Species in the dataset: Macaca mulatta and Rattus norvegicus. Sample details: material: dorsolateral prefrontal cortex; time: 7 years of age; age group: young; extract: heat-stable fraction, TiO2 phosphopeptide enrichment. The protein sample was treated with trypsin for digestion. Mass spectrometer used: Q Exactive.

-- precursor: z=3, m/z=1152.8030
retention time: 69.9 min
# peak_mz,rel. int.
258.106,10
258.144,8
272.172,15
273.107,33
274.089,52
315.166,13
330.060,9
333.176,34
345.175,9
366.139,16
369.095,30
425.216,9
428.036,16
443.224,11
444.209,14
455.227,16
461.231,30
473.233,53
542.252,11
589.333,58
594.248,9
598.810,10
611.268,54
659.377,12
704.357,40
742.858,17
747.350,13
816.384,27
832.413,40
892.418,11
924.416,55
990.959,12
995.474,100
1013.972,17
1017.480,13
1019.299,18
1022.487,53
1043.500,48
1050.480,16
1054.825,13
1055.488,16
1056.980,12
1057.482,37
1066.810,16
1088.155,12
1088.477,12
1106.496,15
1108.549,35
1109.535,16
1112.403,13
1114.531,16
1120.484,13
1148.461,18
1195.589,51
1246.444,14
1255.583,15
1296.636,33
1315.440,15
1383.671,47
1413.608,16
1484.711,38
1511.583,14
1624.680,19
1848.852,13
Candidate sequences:
1) SEKQS[+79.9663]S[+79.9663]PDQVS[+79.9663]PVSEM[+15.9949]TSTSLYQDKQEGK, 95%
PTMs: phosphorylation on S5, phosphorylation on S6, phosphorylation on S11 and oxidation on M16
Formula: C132H217N36O64P3S
Calculated mass: 3455.3766 Da
Mass error: +3.1 ppm
Matched intensity: 60%
Bond coverage: 18 of 28
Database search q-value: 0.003
Stretches of unproven order: S1-K3, S5-D8, Q9-V10, P12-V13, S14-E15, E27-K29
Labelled peaks: 258.106 -> int. QE; 258.144 -> int. EK; 315.166 -> y3-H2O; 333.176 -> y3; 345.175 -> b3; 443.224 -> y4-H2O; 444.209 -> y4-NH3; 455.227 -> b4-H2O; 461.231 -> y4; 473.233 -> b4; 542.252 -> b5-H3PO4; 589.333 -> y5; 704.357 -> y6; 742.858 -> y13²⁺; 816.384 -> y14²⁺; 832.413 -> y7; 892.418 -> y16-CH4SO²⁺; 924.416 -> y16²⁺; 995.474 -> y8; 1013.972 -> y18-NH3²⁺; 1019.299 -> b8; 1022.487 -> y18²⁺; 1056.980 -> y19-H3PO4²⁺; 1108.549 -> y9; 1148.461 -> b10-H3PO4; 1195.589 -> y10; 1246.444 -> b10; 1296.636 -> y11; 1315.440 -> b11-H3PO4; 1383.671 -> y12; 1484.711 -> y13; 1511.583 -> b13-H3PO4